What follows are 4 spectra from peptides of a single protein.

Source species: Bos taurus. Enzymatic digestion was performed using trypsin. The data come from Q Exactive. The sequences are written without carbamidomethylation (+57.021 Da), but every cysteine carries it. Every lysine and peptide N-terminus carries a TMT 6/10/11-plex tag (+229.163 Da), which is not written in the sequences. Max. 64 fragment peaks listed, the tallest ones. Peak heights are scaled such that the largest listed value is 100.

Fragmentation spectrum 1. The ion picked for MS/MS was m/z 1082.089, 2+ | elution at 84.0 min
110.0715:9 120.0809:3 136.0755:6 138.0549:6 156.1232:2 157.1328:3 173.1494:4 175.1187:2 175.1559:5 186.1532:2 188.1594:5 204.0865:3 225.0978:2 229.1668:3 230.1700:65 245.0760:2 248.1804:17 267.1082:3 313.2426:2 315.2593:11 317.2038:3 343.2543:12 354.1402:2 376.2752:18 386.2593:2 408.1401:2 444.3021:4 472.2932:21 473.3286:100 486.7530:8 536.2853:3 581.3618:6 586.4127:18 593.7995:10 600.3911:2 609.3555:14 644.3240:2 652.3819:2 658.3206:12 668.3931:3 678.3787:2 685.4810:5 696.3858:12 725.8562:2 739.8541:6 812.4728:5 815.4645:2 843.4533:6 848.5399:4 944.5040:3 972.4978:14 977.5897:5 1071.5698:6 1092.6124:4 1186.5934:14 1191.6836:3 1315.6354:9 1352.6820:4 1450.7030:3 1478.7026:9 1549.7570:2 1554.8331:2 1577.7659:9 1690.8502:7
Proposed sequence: IEHSFEVDEYVLPK (high)
Interpreted peaks: 473.3286 is y(2), 230.1700 is tag ion, 472.2932 is b(2), 376.2752 is y(1), 586.4127 is y(3), 1186.5934 is b(8), 972.4978 is b(6), 609.3555 is b(3), 658.3206 is b(9) 2+, 343.2543 is b(1), 696.3858 is b(4), 315.2593 is a(1), 593.7995 is b(8) 2+, 1577.7659 is b(11), 1315.6354 is b(9), 110.0715 is imm H, 1478.7026 is b(10), 1690.8502 is b(12), 581.3618 is a(3), 1071.5698 is b(7), 843.4533 is b(5), 739.8541 is b(10) 2+, 136.0755 is imm Y, 977.5897 is y(6), 685.4810 is y(4), 1092.6124 is y(7), 444.3021 is a(2), 848.5399 is y(5), 944.5040 is a(6), 1450.7030 is a(10), 536.2853 is b(7) 2+, 267.1082 is int. EH, 1191.6836 is y(8), 668.3931 is a(4), 120.0809 is imm F, 408.1401 is int. DEY, 815.4645 is a(5), 1554.8331 is y(11), 678.3787 is b(4)-H2O, 225.0978 is int. HS, 245.0760 is int. DE, 354.1402 is int. EHS

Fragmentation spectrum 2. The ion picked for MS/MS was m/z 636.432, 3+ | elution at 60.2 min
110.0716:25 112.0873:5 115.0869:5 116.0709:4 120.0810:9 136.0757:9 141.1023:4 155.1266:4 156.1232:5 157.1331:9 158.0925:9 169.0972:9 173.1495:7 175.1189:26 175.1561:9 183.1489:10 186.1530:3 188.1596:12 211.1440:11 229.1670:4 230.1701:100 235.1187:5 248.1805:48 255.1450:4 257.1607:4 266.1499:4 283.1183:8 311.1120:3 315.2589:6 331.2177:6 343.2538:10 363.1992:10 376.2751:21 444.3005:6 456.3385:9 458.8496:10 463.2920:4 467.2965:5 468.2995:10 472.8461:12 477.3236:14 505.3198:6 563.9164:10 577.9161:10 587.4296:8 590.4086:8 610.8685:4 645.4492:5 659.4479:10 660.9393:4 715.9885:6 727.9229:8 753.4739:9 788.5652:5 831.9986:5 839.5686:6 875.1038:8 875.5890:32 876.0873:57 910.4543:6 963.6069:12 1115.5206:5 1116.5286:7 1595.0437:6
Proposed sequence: KKPIYITK (high)
Interpreted peaks: 230.1701 is tag ion, 376.2751 is y(1), 477.3236 is y(2), 472.8461 is b(2) 2+, 963.6069 is y(6), 577.9161 is b(4) 2+, 659.4479 is b(5) 2+, 753.4739 is y(4), 136.0757 is imm Y, 590.4086 is y(3), 587.4296 is b(1), 715.9885 is b(6) 2+, 660.9393 is y(7) 2+

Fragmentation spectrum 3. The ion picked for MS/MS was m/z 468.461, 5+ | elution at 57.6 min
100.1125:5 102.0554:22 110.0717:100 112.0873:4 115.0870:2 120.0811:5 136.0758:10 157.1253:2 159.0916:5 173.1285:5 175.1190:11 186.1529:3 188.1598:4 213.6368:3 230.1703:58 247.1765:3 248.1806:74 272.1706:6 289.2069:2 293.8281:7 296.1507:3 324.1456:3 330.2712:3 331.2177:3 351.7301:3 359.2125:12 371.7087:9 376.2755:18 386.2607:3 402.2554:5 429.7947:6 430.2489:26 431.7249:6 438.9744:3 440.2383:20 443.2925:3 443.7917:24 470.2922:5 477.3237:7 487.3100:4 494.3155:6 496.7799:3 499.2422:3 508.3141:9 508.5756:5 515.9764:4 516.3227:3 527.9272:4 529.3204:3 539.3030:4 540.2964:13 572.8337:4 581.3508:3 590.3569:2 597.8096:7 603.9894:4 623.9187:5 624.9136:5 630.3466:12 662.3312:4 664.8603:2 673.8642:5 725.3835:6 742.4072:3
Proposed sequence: EAVKEEDSIHWQRPR (high)
Interpreted peaks: 110.0717 is imm H, 230.1703 is tag ion, 430.2489 is b(2), 443.7917 is b(4) 2+, 102.0554 is imm E, 440.2383 is y(6) 2+, 540.2964 is y(8) 2+, 359.2125 is b(1), 630.3466 is b(7) 2+, 175.1190 is y(1), 508.3141 is b(5) 2+, 371.7087 is y(5) 2+, 293.8281 is y(6) 3+, 597.8096 is y(9) 2+, 272.1706 is y(2), 431.7249 is y(6)-NH3 2+, 725.3835 is y(5)-NH3, 673.8642 is b(8) 2+, 159.0916 is imm W, 402.2554 is a(2), 662.3312 is y(10) 2+, 487.3100 is int. KE, 112.0873 is imm R-NH3, 539.3030 is y(4)-NH3, 572.8337 is b(6) 2+, 603.9894 is y(12) 3+, 496.7799 is y(7) 2+, 296.1507 is int. HW-CO, 742.4072 is y(5), 331.2177 is a(1), 324.1456 is int. HW, 529.3204 is b(3), 664.8603 is b(8)-H2O 2+

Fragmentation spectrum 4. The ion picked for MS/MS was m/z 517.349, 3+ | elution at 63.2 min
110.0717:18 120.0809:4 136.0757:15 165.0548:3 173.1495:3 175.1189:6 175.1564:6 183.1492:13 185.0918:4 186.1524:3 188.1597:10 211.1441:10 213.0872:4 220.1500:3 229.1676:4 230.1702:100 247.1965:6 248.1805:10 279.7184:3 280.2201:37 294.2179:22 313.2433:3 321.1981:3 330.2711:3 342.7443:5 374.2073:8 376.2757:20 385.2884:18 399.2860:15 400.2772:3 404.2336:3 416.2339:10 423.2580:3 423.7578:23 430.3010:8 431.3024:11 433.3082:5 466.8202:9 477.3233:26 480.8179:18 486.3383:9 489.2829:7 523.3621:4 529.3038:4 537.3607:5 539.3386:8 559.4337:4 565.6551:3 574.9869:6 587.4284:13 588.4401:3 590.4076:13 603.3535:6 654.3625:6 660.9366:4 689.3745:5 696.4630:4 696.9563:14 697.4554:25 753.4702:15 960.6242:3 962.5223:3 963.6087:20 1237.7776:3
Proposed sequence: KPIYITK (high)
Interpreted peaks: 230.1702 is tag ion, 477.3233 is y(2), 294.2179 is b(1) 2+, 376.2757 is y(1), 963.6087 is y(6), 480.8179 is b(4) 2+, 136.0757 is imm Y, 753.4702 is y(4), 399.2860 is b(3) 2+, 590.4076 is y(3), 587.4284 is b(1), 374.2073 is int. PIY, 342.7443 is b(2) 2+, 537.3607 is b(5) 2+, 559.4337 is a(1), 960.6242 is b(4)

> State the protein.
Pregnancy zone protein (LOC506828, F1MJK3).

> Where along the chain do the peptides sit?
KKPIYITK (112-119), KPIYITK (113-119), IEHSFEVDEYVLPK (210-223), EAVKEEDSIHWQRPR (1187-1201).

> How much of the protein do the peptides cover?
They cover 2% of the protein, 37 of its 1491 residues.